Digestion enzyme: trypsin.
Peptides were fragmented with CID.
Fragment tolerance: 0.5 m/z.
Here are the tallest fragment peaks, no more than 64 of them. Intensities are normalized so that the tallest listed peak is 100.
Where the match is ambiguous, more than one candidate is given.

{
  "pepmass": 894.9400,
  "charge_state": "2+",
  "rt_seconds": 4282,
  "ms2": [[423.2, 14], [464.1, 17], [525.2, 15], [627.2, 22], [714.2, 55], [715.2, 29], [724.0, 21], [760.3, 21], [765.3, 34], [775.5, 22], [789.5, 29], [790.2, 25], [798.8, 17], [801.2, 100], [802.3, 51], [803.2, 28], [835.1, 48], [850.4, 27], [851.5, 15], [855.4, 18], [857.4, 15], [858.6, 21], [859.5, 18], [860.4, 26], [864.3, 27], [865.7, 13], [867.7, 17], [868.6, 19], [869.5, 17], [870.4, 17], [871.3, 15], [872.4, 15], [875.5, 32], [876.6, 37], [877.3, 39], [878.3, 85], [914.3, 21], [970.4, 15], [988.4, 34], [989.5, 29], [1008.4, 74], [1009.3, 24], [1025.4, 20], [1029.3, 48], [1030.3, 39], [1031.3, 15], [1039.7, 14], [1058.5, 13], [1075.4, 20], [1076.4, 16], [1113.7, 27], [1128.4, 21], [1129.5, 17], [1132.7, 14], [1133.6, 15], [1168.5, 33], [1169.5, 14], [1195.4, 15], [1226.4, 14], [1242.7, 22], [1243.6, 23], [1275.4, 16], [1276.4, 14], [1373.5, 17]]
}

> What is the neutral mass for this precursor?
A neutral mass of 1787.865 Da follows from (m/z − 1.00728) × 2.

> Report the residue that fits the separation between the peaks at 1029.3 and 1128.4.
Here the gap is 99.1, a match for valine (V) with its residue mass of 99.1.

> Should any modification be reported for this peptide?
No modifications to list.

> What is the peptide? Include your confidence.
1. AILSEFVDISSYDSSR, firm

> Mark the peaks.
- 464.1: y4
- 627.2: y5
- 714.2: y6
- 801.2: y7
- 914.3: y8
- 1029.3: y9
- 1128.4: y10
- 1275.4: y11
- 760.3: b7
- 875.5: b8
- 988.4: b9
- 1075.4: b10
- 857.4: b8-18
- 970.4: b9-18
- 715.2: y6+i
- 802.3: y7+i
- 1030.3: y9+i
- 1076.4: b10+i
- 1129.5: y10+i
- 1276.4: y11+i

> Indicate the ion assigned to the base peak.
That peak, m/z 801.2, is y7: the last 7 residues (SSYDSSR), charge 1+.